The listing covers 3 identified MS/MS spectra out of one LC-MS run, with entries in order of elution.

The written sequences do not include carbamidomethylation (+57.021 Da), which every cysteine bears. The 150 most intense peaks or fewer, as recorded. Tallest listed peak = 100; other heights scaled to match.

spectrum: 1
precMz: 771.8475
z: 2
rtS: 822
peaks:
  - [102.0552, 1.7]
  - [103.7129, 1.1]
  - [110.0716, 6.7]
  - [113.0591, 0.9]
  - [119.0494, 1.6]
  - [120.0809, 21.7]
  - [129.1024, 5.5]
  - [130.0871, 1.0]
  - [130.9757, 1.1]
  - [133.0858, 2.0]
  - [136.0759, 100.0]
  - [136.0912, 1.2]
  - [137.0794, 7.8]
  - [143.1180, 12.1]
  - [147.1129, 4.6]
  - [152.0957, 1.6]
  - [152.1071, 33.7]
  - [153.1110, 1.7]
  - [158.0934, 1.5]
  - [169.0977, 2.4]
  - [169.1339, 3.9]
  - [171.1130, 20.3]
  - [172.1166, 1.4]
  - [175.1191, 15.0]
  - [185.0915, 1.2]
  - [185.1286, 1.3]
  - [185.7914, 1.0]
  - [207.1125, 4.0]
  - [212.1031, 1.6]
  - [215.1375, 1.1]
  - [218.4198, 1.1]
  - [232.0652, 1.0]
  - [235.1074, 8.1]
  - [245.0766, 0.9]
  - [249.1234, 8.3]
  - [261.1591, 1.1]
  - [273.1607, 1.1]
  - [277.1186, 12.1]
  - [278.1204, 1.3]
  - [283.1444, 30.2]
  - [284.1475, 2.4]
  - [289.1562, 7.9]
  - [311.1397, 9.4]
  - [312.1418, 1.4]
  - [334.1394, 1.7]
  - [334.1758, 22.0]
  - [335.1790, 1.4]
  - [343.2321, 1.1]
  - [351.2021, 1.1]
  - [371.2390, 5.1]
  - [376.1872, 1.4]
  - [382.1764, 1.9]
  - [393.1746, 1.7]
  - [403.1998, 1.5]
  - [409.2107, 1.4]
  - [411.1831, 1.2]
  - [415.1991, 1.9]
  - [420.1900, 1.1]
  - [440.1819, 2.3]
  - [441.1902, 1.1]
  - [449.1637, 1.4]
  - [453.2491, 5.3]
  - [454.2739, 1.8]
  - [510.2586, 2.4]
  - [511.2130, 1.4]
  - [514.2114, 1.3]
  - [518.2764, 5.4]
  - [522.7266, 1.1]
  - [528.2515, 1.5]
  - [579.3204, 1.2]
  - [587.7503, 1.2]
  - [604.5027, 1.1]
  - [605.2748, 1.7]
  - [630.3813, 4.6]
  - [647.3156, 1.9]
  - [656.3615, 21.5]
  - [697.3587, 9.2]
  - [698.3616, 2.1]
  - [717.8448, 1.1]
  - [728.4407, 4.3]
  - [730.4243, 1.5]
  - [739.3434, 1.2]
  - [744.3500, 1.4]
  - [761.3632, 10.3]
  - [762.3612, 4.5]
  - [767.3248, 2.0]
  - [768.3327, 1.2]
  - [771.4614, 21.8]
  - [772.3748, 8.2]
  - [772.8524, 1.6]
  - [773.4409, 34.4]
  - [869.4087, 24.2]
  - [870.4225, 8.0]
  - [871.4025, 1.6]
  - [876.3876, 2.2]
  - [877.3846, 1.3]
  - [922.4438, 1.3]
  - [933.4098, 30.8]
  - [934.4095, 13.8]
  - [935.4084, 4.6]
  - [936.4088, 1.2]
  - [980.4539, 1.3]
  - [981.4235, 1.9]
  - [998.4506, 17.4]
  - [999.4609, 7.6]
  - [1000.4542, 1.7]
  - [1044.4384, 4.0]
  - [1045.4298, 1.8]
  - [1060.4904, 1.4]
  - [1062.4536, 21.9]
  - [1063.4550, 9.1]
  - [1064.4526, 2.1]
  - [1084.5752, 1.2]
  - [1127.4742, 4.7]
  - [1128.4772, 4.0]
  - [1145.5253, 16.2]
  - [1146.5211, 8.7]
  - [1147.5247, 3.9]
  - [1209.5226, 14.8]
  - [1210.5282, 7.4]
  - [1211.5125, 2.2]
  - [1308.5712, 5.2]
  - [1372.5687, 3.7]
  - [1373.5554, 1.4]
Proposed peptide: VAYFEGDNEM[Oxidation]K[Crotonyl]R, 90%
Elemental formula: C67H99N17O23S; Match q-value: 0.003; Peptide ends: one end was not made by the enzyme; Stretches of unproven order: V1-A2
Identified fragments: 175.1191: y1 | 371.2390: y2 | 518.2764: y3 | 647.3156: y4 | 761.3632: y5 | 876.3876: y6 | 933.4098: y7 | 1062.4536: y8 | 1209.5226: y9 | 171.1130: b2 | 334.1758: b3 | 158.0934: y1-NH3 | 697.3587: y5-CH4SO | 869.4087: y7-CH4SO | 998.4506: y8-CH4SO | 1044.4384: y8-H2O | 522.7266: y8-H2O++ | 1145.5253: y9-CH4SO | 143.1180: a2 | 207.1125: internal AY-CO | 235.1074: internal AY | 249.1234: internal FE-CO | 277.1186: internal FE | 283.1444: internal YF-CO | 311.1397: internal YF | 334.1394: internal FEG | 382.1764: internal AYF | 440.1819: internal YFE | 449.1637: internal FEGD | 102.0552: immonium E | 120.0809: immonium F | 136.0759: immonium Y | 137.0794: immonium Y isotope | 172.1166: b2 isotope | 278.1204: internal FE isotope | 284.1475: internal YF-CO isotope | 312.1418: internal YF isotope | 335.1790: b3 isotope | 698.3616: y5-CH4SO isotope | 762.3612: y5 isotope | 877.3846: y6 isotope | 934.4095: y7 isotope | 935.4084: y7 2nd isotope | 936.4088: y7 3rd isotope | 999.4609: y8-CH4SO isotope | 1063.4550: y8 isotope | 1064.4526: y8 2nd isotope | 1146.5211: y9-CH4SO isotope | 1147.5247: y9-CH4SO 2nd isotope | 1210.5282: y9 isotope

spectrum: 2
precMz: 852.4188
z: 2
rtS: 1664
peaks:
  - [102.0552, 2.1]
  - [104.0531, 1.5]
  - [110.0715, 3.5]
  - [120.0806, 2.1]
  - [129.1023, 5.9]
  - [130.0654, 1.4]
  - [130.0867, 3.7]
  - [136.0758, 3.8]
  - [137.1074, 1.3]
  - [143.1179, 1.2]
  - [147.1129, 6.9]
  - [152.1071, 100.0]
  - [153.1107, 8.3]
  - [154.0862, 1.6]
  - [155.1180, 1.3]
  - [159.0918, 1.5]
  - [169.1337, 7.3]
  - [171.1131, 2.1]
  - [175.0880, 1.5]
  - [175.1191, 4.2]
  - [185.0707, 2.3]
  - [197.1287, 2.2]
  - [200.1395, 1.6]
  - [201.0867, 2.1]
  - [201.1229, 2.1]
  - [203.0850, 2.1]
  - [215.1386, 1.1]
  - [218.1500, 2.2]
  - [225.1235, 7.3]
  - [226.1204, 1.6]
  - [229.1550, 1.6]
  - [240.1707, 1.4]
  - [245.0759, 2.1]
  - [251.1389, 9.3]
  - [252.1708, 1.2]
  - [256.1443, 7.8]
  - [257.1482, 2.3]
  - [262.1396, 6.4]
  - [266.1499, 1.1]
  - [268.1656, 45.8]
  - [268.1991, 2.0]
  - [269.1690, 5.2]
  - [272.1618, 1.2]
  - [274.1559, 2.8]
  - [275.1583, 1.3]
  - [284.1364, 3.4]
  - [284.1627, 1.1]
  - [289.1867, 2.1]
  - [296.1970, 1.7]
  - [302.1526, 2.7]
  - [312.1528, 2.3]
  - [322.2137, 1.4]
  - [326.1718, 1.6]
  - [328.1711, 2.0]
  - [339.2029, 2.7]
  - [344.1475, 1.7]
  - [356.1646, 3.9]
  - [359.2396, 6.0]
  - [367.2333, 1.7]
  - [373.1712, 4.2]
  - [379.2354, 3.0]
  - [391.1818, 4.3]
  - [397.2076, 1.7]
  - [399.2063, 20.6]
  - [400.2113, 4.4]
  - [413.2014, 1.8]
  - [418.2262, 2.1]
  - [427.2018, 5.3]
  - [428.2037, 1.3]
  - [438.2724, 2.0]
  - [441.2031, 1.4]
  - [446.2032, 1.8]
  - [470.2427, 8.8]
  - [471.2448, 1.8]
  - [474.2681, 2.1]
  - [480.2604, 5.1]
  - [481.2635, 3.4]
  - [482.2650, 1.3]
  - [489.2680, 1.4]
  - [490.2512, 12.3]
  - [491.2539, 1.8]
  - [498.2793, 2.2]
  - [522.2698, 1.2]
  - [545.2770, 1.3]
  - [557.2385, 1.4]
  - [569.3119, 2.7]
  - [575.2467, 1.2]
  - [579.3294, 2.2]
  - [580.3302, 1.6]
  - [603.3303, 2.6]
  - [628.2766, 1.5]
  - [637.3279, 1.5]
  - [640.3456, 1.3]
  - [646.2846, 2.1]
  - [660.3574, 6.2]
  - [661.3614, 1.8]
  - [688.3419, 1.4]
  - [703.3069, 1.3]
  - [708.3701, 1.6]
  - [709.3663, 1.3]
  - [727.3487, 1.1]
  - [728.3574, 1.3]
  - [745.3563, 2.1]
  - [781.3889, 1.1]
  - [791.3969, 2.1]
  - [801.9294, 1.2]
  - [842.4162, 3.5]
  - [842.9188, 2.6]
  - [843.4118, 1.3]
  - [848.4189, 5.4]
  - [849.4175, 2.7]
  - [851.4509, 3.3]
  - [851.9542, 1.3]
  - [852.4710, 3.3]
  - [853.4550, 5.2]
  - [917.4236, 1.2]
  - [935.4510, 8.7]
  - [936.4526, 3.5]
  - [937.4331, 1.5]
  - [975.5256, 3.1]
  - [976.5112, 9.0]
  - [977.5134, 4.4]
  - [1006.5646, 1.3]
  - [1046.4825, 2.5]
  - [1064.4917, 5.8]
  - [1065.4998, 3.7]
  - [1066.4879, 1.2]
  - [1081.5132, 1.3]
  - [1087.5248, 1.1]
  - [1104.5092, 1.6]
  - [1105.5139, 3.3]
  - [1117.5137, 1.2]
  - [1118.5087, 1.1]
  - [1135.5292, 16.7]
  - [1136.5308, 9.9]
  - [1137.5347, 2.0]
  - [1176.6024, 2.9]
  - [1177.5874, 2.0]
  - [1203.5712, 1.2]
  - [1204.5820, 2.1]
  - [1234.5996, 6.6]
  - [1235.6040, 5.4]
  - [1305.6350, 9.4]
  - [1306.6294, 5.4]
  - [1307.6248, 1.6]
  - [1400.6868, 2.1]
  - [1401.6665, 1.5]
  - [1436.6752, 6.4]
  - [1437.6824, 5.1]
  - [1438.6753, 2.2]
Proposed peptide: AK[Crotonyl]MAVAESGMGIVEDK, 90%
Elemental formula: C72H122N18O25S2; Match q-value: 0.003; Peptide ends: one end was not made by the enzyme; Stretches of unproven order: A1-K2
Identified fragments: 147.1129: y1 | 262.1396: y2 | 391.1818: y3 | 490.2512: y4 | 603.3303: y5 | 660.3574: y6 | 791.3969: y7 | 848.4189: y8 | 935.4510: y9 | 1064.4917: y10 | 1135.5292: y11 | 1234.5996: y12 | 1305.6350: y13 | 1436.6752: y14 | 268.1656: b2 | 399.2063: b3 | 470.2427: b4 | 569.3119: b5 | 640.3456: b6 | 129.1023: y1-H2O | 130.0867: y1-NH3 | 373.1712: y3-H2O | 1046.4825: y10-H2O | 1117.5137: y11-H2O | 251.1389: b2-NH3 | 240.1707: a2 | 143.1179: internal AV-CO | 171.1131: internal AV | 175.0880: internal MA-CO | 201.0867: internal AE | 203.0850: internal MA | 245.0759: internal ED | 302.1526: internal MAV | 328.1711: internal K[Crotonyl]M | 344.1475: internal VED | 102.0552: immonium E | 104.0531: immonium M | 269.1690: b2 isotope | 400.2113: b3 isotope | 471.2448: b4 isotope | 491.2539: y4 isotope | 661.3614: y6 isotope | 849.4175: y8 isotope | 936.4526: y9 isotope | 1065.4998: y10 isotope | 1118.5087: y11-H2O isotope | 1136.5308: y11 isotope | 1137.5347: y11 2nd isotope | 1235.6040: y12 isotope | 1306.6294: y13 isotope | 1307.6248: y13 2nd isotope | 1437.6824: y14 isotope | 1438.6753: y14 2nd isotope

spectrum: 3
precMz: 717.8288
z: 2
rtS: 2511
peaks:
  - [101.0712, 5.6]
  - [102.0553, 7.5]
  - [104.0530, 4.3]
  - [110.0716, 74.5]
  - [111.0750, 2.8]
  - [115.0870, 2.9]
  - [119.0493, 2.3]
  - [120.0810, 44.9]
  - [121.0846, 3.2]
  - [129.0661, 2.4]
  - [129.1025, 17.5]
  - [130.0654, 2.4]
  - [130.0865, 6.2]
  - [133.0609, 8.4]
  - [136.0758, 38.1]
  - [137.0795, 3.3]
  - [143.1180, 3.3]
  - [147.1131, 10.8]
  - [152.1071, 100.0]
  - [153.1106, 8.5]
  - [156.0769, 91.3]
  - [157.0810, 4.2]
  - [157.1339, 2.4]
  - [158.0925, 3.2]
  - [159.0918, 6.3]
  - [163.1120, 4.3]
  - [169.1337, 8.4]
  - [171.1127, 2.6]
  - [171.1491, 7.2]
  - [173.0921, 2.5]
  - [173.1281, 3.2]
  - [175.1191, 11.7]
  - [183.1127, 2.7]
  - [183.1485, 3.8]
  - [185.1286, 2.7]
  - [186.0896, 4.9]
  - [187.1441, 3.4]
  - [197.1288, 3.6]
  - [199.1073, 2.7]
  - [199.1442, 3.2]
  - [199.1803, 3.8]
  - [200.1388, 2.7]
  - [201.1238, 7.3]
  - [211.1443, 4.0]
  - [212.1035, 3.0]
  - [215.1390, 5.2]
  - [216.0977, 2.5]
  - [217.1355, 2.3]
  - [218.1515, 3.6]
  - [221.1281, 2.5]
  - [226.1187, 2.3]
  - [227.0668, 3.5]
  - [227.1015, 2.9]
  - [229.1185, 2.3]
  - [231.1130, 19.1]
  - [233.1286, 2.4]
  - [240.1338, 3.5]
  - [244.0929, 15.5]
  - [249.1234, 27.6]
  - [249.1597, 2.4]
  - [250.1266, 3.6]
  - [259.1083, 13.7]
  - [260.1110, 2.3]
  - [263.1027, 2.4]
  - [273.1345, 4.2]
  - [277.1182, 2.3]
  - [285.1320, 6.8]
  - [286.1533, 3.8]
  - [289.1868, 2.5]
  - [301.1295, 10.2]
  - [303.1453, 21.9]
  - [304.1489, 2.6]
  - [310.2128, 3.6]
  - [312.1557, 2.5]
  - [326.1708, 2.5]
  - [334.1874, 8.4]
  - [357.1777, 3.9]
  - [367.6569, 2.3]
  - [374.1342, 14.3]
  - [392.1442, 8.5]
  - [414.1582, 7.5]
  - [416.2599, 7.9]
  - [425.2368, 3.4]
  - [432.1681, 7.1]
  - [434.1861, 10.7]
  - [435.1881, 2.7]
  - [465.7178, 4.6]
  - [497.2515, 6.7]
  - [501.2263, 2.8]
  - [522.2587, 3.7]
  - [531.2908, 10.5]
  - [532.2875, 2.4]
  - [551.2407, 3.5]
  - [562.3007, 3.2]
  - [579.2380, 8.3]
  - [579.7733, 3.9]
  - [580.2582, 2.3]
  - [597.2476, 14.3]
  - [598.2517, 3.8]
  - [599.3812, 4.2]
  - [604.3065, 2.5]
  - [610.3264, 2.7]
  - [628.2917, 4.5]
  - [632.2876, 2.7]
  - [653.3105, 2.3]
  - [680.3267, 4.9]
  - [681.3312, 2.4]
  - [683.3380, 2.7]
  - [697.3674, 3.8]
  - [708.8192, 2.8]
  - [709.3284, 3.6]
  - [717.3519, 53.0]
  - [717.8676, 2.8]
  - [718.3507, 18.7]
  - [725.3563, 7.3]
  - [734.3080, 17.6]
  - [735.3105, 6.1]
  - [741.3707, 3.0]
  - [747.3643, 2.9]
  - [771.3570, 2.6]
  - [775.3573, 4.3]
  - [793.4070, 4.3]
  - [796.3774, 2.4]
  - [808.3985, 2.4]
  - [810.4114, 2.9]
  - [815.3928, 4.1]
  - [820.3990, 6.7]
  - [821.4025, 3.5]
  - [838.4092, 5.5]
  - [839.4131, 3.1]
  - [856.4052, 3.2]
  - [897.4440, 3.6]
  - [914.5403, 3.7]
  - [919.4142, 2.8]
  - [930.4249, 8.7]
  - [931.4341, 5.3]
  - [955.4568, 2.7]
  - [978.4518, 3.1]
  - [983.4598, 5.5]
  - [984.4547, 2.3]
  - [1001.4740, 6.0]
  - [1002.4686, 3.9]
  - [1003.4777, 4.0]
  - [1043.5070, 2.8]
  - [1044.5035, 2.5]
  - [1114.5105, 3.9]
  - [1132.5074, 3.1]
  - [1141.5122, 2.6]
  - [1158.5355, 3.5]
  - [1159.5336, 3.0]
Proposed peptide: EFDLK[Crotonyl]HYMFH, 90%
Elemental formula: C69H91N15O17S; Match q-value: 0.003; Peptide ends: one end was not made by the enzyme; Stretches of unproven order: none
Identified fragments: 156.0769: y1 | 303.1453: y2 | 434.1861: y3 | 597.2476: y4 | 734.3080: y5 | 367.6569: y5++ | 930.4249: y6 | 465.7178: y6++ | 1043.5070: y7 | 522.2587: y7++ | 1158.5355: y8 | 579.7733: y8++ | 653.3105: y9++ | 277.1182: b2 | 392.1442: b3 | 838.4092: b6 | 1001.4740: b7 | 1132.5074: b8 | 285.1320: y2-H2O | 579.2380: y4-H2O | 1141.5122: y8-NH3 | 259.1083: b2-H2O | 374.1342: b3-H2O | 683.3380: b5-H2O | 820.3990: b6-H2O | 983.4598: b7-H2O | 1114.5105: b8-H2O | 102.0553: a1 | 249.1234: a2 | 810.4114: a6 | 708.8192: p-H2O++ | 201.1238: internal DL-CO | 229.1185: internal DL | 263.1027: internal FD | 273.1345: internal HY-CO | 301.1295: internal HY | 310.2128: internal LK[Crotonyl] | 334.1874: internal K[Crotonyl]H | 425.2368: internal DLK[Crotonyl] | 432.1681: internal HYM | 497.2515: internal K[Crotonyl]HY | 562.3007: internal DLK[Crotonyl]H | 628.2917: internal K[Crotonyl]HYM | 104.0530: immonium M | 110.0716: immonium H | 120.0810: immonium F | 136.0758: immonium Y | 111.0750: immonium H isotope | 121.0846: immonium F isotope | 137.0795: immonium Y isotope | 157.0810: y1 isotope | 250.1266: a2 isotope | 260.1110: b2-H2O isotope | 304.1489: y2 isotope | 435.1881: y3 isotope | 598.2517: y4 isotope | 735.3105: y5 isotope | 821.4025: b6-H2O isotope | 839.4131: b6 isotope | 931.4341: y6 isotope | 984.4547: b7-H2O isotope | 1002.4686: b7 isotope | 1003.4777: b7 2nd isotope | 1044.5035: y7 isotope | 1159.5336: y8 isotope

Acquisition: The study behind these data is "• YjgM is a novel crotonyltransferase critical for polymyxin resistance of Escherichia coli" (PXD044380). Taxon: Escherichia coli. Conditions of this sample: material: whole-cell protein; genotype: wild type; extract: crotonyl-lysine peptide enrichment. The digesting enzyme was trypsin. Fragment spectra were generated by HCD and measured on Q Exactive.